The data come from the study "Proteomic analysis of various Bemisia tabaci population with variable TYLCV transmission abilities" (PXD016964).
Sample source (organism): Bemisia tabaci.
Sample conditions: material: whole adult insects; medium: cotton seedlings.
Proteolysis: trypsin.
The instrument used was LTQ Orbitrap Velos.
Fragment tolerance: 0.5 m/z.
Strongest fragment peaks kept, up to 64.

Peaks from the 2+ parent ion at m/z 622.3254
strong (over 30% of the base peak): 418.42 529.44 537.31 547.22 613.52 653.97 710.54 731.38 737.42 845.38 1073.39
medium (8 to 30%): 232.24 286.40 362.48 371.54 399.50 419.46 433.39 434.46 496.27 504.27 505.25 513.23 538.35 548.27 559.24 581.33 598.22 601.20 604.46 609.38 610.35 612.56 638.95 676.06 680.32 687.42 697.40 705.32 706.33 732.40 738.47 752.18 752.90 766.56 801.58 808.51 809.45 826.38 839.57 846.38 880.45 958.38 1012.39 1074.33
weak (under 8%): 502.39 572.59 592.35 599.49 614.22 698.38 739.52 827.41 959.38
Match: VADINLAEWGR - near certain
Formula: C55H86N16O17; Calculated monoisotopic mass: 1242.6357 Da; Bonds covered: 7 of 10; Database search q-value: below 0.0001; Organism: Bemisia tabaci; Order taken from the database: V1-A2, L6-A7, G10-R11
What each peak is: 232.24 [y2], 547.22 [y4], 731.38 [y6], 845.38 [y7], 958.38 [y8], 1073.39 [y9], 537.31 [y9^2], 513.23 [b5], 697.40 [b7], 826.38 [b8], 1012.39 [b9], 496.27 [b5-NH3], 609.38 [b6-NH3], 680.32 [b7-NH3], 809.45 [b8-NH3], 613.52 [p-H2O^2], 548.27 [y4 M+1], 610.35 [b6-NH3 M+1], 698.38 [b7 M+1], 732.40 [y6 M+1], 846.38 [y7 M+1], 959.38 [y8 M+1], 1074.33 [y9 M+1]